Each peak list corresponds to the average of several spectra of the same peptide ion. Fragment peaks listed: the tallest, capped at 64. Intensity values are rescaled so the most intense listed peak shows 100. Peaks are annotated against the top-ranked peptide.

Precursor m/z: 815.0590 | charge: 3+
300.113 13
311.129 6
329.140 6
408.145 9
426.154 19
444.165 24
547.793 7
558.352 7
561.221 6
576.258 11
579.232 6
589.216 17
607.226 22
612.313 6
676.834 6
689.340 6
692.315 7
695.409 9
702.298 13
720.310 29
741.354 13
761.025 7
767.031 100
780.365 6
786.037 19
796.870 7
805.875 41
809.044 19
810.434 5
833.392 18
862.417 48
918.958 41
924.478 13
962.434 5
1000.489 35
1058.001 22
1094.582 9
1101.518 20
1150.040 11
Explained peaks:
300.113,internal PSD
311.129,b4-H2O
329.140,b4
426.154,b5-H2O
444.165,b5
547.793,y10++
558.352,y5
576.258,internal PSDYL
579.232,a6
589.216,b6-H2O
607.226,b6
612.313,y11++
676.834,y12++
689.340,internal PSDYLI
692.315,a7
695.409,y6
702.298,b7-H2O
720.310,b7
741.354,y13++
767.031,y20+++
786.037,y21+++
796.870,y14-H2O++
805.875,y14++
809.044,precursor-H2O+++
810.434,y7
833.392,b8
862.417,y15++
918.958,y16++
924.478,y8
962.434,b9
1000.489,y17++
1058.001,y18++
1094.582,y10
1101.518,y19++
1150.040,y20++
Possible sequences: {"SGPSDYLIEEEEGLNDHNVVVK": "99%"}
Mods: none; Formula: C105H163N27O40; Monoisotopic mass: 2442.1551 Da; Explained intensity: 96%; Backbone bonds with an ion: 16 of 21

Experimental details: Sample from Zea mays. Peptides were fragmented with CID.